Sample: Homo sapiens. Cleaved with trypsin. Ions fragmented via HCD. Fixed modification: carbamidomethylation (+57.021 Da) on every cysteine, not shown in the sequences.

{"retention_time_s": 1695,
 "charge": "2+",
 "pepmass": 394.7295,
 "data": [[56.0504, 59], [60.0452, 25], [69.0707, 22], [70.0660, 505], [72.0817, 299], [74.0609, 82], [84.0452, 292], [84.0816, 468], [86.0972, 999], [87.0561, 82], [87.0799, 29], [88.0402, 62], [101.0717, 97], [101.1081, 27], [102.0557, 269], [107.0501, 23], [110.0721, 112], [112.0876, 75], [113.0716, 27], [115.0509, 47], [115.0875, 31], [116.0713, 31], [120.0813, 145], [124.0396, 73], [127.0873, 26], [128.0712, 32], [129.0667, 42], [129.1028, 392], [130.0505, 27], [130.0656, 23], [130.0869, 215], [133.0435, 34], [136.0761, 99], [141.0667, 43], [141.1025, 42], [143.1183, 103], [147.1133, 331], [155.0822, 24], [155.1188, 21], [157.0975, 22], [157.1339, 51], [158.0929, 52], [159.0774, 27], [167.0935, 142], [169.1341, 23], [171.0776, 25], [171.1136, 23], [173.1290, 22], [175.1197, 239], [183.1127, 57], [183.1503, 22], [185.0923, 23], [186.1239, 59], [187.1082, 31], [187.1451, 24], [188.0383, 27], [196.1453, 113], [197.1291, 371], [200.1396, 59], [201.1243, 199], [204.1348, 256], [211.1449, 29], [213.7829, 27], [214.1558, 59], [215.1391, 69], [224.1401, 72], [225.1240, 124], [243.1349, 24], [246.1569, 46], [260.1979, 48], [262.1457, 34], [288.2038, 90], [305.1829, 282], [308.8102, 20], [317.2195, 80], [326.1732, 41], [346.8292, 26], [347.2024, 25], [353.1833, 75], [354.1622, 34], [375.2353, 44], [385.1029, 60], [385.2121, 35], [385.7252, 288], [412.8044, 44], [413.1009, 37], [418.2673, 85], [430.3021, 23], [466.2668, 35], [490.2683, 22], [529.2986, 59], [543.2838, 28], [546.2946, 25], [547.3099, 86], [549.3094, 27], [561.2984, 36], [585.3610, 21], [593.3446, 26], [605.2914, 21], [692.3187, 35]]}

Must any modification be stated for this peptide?
No reportable modification.

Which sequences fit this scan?
QIELTGK 90%; QLEITGK 5%
The I/L forms fit the peaks equally well.

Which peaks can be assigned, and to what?
147.1133 [y1] | 204.1348 [y2] | 305.1829 [y3] | 418.2673 [y4] | 547.3099 [y5] | 129.1028 [y1-H2O] | 130.0869 [y1-NH3] | 186.1239 [y2-H2O] | 187.1082 [y2-NH3] | 201.1243 [y4-NH3^2+] | 529.2986 [y5-H2O] | 224.1401 [b2-H2O] | 225.1240 [b2-NH3] | 353.1833 [b3-H2O] | 466.2668 [b4-H2O] | 101.0717 [a1] | 214.1558 [a2] | 385.7252 [parent-H2O^2+] | 74.0609 [imm(T)] | 84.0452 [imm(E-H2O)] | 84.0816 [imm(K-NH3)] | 86.0972 [imm(L/I)] | 101.1081 [imm(K)] | 102.0557 [imm(E)]

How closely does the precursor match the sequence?
m/z calculated: 394.7293. Resulting error: +0.6 ppm.

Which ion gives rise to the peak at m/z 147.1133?
m/z 147.1133: y1, the last residue (K), charge 1+.

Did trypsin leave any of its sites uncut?
No, none.